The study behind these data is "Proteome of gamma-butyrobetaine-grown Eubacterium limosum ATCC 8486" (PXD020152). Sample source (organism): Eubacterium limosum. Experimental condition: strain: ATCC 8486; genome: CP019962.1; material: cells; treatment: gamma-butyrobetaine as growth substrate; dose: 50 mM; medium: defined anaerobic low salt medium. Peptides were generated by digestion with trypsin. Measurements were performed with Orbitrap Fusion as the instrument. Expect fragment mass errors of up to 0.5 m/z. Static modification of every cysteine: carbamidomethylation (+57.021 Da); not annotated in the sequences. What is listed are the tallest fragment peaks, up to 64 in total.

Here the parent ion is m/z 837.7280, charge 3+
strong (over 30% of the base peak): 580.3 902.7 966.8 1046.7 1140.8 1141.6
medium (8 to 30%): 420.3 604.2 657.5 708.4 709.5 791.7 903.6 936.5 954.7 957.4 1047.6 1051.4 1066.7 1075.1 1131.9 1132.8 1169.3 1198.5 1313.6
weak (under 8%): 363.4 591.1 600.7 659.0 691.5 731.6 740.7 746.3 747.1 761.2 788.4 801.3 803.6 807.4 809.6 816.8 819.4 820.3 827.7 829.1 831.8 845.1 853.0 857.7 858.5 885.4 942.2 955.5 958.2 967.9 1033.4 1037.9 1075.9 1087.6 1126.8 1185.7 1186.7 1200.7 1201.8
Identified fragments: 363.4: y(3) | 420.3: y(4) | 580.3: y(5) | 604.2: a(5) | 657.5: b(11)^2+ | 708.4: y(6) | 709.5: y(6) iso1 | 761.2: b(6) | 788.4: b(13)^2+ | 807.4: y(7) | 853.0: b(14)^2+ | 902.7: b(15)^2+ | 936.5: y(8) | 957.4: b(16)-18^2+ | 966.8: b(16)^2+ | 1033.4: y(9)-18 | 1046.7: b(17)^2+ | 1051.4: y(9) | 1075.1: b(18)^2+ | 1087.6: b(9) | 1131.9: b(19)-18^2+ | 1140.8: b(19)^2+ | 1169.3: b(20)^2+ | 1198.5: y(10) | 1200.7: b(10) | 1313.6: b(11)
Top hit: KLCDDENLVLIFDEVQCGMGR
Est. probability: 0.99
Modified residues: only the fixed ones; Molecular formula: C105H171N29O36S3; Calculated monoisotopic mass: 2510.1604 Da; Intensity explained: 63%; Cleavages seen: 13 of 20; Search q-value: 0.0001; Source protein: Acetylornithine aminotransferase (argD, A0AAC9QX44)